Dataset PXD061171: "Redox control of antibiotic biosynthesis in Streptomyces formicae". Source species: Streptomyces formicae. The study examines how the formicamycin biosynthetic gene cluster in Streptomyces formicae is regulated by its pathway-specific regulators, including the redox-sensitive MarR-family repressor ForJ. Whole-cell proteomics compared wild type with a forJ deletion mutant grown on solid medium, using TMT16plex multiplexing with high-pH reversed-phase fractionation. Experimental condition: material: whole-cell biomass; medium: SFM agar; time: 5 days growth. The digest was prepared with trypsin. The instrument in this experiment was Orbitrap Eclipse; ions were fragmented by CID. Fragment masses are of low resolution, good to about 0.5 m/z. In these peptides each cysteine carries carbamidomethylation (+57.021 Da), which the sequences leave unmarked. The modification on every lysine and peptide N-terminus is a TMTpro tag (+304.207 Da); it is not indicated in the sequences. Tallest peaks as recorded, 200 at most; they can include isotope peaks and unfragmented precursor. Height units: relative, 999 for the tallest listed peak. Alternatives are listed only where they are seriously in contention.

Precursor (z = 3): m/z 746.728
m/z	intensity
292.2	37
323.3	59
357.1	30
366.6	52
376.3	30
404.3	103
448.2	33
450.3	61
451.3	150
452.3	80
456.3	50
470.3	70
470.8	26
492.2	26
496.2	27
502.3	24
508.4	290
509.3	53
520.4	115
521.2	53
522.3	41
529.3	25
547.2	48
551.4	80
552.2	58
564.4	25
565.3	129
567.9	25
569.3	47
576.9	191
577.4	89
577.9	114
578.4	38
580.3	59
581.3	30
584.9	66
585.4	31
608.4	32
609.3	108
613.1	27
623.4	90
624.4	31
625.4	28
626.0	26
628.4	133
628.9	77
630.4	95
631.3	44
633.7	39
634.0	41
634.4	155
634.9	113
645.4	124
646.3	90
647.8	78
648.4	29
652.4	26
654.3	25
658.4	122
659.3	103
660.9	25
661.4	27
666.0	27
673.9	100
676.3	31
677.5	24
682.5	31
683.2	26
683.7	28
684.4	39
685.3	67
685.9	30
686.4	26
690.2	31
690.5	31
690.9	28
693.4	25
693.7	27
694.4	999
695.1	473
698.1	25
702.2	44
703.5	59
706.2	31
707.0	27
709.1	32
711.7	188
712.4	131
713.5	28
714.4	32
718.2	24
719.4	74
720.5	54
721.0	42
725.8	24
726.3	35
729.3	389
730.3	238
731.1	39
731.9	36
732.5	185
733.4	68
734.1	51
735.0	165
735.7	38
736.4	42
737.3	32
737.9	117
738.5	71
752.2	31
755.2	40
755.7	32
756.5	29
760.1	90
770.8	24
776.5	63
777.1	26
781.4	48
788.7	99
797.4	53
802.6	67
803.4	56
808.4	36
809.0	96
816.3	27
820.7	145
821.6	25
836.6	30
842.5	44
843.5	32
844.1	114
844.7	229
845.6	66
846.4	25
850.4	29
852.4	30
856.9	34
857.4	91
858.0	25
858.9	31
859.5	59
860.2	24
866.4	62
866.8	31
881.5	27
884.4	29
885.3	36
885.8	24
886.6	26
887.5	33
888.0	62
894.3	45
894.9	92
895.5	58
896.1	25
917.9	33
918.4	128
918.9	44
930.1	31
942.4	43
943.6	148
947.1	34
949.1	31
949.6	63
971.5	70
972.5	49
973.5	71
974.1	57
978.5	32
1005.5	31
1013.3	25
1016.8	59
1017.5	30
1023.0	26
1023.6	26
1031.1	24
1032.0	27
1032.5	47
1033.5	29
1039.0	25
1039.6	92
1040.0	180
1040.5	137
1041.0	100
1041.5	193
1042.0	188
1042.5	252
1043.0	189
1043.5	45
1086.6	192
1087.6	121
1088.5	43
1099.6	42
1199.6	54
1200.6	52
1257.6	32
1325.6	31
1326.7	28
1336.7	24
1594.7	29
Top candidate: VFGFTDDLGSYSHGK
Match confidence: confident
Other candidates: none
Mods: only the fixed ones | Elemental formula: C90[13C]14H154N20[15N]4O30 | Monoisotopic mass: 2237.1614 Da | Share of listed intensity explained: 21% | Bonds covered: 11 of 14 | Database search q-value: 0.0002 | Source protein: OmpA-like domain-containing protein (KY5_5146, A0A291QFB2) | Location: 134-148 | Taxon: Streptomyces formicae | Observed mass: 2237.162 Da | Stretches of unproven order: F4-D6, G9-S10
Peak identities: {"404.3": "b1", "451.3": "y1", "508.4": "y2", "509.3": "y2 isotope", "520.4": "y7++", "551.4": "b2", "576.9": "y8++", "608.4": "b3", "628.4": "y3-NH3", "634.4": "y9++", "645.4": "y3", "732.5": "y4", "733.4": "y4 isotope", "788.7": "b12-H2O++", "844.7": "y13++", "894.9": "b14++", "895.5": "y5", "918.4": "y14++", "943.6": "a6", "971.5": "b6", "972.5": "b6 isotope", "1039.6": "y7", "1086.6": "b7", "1087.6": "b7 isotope", "1199.6": "b8"}